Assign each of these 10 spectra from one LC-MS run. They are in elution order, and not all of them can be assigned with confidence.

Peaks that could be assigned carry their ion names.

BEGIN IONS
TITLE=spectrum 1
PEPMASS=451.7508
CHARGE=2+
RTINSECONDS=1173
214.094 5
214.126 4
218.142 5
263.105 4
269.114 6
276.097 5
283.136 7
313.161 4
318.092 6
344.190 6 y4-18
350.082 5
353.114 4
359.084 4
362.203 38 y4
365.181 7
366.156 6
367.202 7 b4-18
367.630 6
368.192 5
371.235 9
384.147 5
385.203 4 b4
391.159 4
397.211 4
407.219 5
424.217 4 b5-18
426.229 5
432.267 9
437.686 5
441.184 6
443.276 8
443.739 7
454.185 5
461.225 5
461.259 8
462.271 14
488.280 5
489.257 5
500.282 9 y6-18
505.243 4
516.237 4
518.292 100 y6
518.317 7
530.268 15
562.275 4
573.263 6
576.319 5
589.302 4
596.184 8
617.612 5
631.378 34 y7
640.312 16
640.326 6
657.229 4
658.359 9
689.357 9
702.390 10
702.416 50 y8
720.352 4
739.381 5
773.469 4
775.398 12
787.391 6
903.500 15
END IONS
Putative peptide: EAALGVGASK (confidence 90%)
Calculated monoisotopic mass: 901.4869 Da | Stretches of unproven order: E1-A2, G5-V6, G7-K10

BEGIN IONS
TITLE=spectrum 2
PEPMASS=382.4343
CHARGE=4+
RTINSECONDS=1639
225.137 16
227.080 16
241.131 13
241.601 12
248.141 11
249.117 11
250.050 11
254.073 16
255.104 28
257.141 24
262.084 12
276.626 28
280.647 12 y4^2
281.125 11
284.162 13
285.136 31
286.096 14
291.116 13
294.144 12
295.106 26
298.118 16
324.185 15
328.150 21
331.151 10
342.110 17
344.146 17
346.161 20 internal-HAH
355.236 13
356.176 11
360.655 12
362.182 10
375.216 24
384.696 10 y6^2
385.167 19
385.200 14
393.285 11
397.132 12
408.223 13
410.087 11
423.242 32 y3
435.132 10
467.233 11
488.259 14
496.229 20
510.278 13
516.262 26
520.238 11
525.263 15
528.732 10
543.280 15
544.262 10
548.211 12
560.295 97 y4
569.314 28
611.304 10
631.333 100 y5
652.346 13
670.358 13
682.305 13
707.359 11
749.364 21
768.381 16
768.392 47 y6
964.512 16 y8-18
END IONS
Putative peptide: WGDADTLHAHFTR (confidence 90%)
Calculated monoisotopic mass: 1525.7062 Da | Stretches of unproven order: W1-L7, F11-R13

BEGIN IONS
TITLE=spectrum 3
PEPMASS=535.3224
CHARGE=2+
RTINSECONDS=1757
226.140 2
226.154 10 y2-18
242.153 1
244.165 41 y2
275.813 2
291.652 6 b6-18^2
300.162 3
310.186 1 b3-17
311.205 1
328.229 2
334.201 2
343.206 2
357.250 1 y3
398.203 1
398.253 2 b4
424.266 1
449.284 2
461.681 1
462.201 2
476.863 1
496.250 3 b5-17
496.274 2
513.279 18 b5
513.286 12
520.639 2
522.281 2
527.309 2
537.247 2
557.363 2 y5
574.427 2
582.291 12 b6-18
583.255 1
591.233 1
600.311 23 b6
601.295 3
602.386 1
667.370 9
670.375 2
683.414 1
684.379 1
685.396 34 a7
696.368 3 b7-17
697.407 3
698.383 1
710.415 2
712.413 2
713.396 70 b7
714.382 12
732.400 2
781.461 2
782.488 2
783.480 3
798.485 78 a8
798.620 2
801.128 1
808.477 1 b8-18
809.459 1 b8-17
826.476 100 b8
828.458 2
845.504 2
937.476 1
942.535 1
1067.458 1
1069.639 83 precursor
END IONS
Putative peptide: RLGADSLIPK (confidence 99%)
Calculated monoisotopic mass: 1068.6291 Da | Stretches of unproven order: R1-A4, P9-K10

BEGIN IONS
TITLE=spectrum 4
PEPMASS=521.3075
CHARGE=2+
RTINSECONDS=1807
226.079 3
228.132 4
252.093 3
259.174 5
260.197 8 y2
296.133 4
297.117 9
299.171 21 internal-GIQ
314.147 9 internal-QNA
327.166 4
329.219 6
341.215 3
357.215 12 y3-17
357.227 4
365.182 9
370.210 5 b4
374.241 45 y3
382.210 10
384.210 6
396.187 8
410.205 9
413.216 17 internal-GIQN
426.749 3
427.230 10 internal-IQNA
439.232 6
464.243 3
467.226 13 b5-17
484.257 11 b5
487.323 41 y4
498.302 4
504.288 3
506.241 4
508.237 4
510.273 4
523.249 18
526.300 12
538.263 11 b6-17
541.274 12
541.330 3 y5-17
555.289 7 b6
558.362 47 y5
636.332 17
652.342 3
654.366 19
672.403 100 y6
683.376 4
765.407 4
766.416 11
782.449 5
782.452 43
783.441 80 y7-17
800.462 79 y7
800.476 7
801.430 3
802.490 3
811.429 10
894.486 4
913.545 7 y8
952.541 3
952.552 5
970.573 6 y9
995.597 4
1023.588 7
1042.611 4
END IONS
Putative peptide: AGIQNAINIK (confidence 99%)
Calculated monoisotopic mass: 1040.5978 Da | Stretches of unproven order: I9-K10

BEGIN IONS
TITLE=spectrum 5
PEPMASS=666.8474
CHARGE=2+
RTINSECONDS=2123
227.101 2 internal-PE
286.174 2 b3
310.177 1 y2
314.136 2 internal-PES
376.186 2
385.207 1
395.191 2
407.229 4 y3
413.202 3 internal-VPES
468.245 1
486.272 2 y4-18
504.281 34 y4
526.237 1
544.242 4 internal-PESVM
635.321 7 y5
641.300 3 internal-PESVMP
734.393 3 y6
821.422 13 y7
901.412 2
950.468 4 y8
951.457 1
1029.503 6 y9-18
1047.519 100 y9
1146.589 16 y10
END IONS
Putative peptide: SVVPESVMPPYK (confidence 99%)
Calculated monoisotopic mass: 1331.6795 Da | Stretches of unproven order: S1-V2, Y11-K12

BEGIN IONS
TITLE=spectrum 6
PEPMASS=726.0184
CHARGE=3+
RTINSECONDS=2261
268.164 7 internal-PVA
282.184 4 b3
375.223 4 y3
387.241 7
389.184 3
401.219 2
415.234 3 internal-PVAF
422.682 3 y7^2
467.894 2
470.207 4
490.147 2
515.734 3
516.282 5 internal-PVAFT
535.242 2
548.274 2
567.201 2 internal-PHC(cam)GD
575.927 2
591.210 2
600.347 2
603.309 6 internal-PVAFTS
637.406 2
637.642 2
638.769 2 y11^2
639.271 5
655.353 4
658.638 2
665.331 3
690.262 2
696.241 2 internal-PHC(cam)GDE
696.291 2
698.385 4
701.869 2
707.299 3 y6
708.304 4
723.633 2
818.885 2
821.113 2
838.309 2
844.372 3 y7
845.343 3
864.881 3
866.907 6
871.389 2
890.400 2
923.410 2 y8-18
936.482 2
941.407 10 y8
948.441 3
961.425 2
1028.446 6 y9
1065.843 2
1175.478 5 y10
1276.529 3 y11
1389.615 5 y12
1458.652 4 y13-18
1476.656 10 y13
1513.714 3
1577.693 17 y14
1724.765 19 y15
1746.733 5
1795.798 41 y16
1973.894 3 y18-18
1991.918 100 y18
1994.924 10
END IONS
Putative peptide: ALPVAFTSLTM(ox)SPHC(cam)GDEVK (confidence 99%)
Calculated monoisotopic mass: 2175.0340 Da | Stretches of unproven order: A1-L2, C15-D17, E18-K20

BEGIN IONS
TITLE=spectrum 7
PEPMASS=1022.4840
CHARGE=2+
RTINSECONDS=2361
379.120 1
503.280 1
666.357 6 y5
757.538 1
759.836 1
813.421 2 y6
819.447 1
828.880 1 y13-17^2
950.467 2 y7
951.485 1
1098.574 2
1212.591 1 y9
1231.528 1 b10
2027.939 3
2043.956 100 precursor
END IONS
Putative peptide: LQEQGFEDFHFYTLNR (confidence 90%)
Calculated monoisotopic mass: 2042.9486 Da | Stretches of unproven order: L1-E7, D8-F9, Y12-R16

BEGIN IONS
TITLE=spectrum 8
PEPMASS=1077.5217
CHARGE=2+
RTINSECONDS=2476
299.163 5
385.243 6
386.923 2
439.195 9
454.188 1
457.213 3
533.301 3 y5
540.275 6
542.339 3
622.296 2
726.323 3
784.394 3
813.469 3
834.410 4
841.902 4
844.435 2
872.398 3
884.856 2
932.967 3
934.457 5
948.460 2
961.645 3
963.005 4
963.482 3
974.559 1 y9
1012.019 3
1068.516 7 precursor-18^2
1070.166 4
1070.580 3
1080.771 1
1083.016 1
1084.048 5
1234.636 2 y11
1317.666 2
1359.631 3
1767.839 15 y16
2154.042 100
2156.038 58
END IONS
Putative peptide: ETGVSPSFDEMKEALDLASK (confidence 60%); or anything else (confidence 40%)

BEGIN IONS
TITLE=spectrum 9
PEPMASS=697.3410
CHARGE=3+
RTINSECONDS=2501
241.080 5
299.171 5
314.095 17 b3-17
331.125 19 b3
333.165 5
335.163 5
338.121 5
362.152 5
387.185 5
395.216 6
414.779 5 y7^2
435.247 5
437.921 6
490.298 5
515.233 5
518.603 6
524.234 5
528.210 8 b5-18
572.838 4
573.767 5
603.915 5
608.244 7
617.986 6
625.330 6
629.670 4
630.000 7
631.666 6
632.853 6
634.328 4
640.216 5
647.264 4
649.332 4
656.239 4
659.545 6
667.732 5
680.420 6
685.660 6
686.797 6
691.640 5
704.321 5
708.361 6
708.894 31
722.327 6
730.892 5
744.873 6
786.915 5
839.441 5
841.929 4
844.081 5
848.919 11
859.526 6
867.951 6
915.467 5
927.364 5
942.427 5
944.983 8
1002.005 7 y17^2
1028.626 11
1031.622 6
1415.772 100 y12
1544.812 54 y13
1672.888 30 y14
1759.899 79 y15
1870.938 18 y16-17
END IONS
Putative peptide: SDQSQEPTMEEILASIRR (confidence 90%)
Calculated monoisotopic mass: 2089.0110 Da | Stretches of unproven order: D2-Q3, P7-E11, I12-R18

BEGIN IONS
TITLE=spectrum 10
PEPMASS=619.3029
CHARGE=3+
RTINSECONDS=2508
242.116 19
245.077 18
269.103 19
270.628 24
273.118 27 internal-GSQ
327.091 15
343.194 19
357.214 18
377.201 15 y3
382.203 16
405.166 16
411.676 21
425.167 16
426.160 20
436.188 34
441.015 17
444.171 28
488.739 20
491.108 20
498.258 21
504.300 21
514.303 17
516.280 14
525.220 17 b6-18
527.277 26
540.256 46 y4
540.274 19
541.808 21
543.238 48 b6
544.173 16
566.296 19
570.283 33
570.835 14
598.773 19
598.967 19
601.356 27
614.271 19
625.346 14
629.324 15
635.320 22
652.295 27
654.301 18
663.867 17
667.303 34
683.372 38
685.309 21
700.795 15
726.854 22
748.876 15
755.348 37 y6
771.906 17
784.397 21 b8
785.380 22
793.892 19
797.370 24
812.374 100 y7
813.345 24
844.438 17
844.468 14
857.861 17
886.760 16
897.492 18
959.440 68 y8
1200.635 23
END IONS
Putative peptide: VDGVGDIQLFGSQYAMR (confidence 90%)
Calculated monoisotopic mass: 1854.8934 Da | Stretches of unproven order: V1-D6, I7-Q8, S12-Q13, A15-R17

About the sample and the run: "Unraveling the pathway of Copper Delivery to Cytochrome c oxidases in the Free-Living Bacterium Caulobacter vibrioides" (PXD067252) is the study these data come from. The sample was obtained from Caulobacter vibrioides NA1000. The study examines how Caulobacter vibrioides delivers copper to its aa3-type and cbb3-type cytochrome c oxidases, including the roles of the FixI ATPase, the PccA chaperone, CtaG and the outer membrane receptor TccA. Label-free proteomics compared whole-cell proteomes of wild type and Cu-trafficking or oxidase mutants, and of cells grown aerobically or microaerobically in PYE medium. Recorded for this sample: strain: NA1000; material: whole cells. Enzymatic digestion was performed using trypsin. Mass spectrometer used: timsTOF Pro.